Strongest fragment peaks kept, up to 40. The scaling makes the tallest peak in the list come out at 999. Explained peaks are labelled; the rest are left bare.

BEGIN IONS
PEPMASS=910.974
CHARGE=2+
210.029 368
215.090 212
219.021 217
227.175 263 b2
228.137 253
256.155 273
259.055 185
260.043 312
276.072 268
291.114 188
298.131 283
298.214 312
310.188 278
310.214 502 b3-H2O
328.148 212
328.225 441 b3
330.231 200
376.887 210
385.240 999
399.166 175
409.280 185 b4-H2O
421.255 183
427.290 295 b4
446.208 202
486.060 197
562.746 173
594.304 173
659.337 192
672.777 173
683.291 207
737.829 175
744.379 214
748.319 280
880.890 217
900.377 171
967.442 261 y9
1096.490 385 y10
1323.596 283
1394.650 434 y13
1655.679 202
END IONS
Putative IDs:
1) LITVALNEASTDSPSFR (good, 90%)
Calculated monoisotopic mass: 1819.9316 Da
Intensity explained: 26%
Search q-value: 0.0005
Species: Saccharomyces cerevisiae
Neutral mass: 1819.933 Da

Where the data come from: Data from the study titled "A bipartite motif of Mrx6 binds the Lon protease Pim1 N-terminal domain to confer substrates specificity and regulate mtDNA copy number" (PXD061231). Sample source (organism): Saccharomyces cerevisiae. Proteins were subjected to digestion with trypsin. For these measurements the instrument was impact II. Charge deconvolution was applied to those fragments whose charge was readable.